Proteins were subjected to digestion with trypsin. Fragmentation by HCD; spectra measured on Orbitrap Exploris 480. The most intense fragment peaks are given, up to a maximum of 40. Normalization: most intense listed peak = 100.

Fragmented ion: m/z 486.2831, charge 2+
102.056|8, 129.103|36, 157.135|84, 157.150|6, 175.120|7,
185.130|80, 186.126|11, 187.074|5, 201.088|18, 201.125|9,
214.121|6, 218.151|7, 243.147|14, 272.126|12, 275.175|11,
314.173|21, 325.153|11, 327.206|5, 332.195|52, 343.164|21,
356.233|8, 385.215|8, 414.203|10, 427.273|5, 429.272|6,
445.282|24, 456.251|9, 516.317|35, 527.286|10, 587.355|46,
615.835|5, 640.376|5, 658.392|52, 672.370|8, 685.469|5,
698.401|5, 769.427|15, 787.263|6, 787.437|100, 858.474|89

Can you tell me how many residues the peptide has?
11 amino acid residues.

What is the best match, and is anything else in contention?
IAEAAAIGGKA
Probability correct: 0.99

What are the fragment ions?
218.151 y2 +KA, 275.175 y3 +G, 332.195 y4 +G, 445.282 y5 +I, 516.317 y6 +A, 587.355 y7 +A, 658.392 y8 +A, 787.437 y9 +E, 858.474 y10 +A, 185.130 b2 +IA, 314.173 b3 +E, 385.215 b4 +A, 456.251 b5 +A, 527.286 b6 +A, 640.376 b7 +I, 201.125 y2-NH3, 769.427 y9-H2O, 157.135 a2, 186.126 GK internal, 201.088 AE internal, 214.121 AAA internal, 243.147 GGK internal, 272.126 AEA internal, 327.206 AAAI internal, 343.164 AEAA internal, 356.233 IGGK internal, 102.056 imm(E)

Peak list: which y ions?
y2, y3, y4, y5, y6, y7, y8, y9 and y10.

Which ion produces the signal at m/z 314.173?
The signal at m/z 314.173 is annotated b3: the first 3 residues (IAE), charge 1+.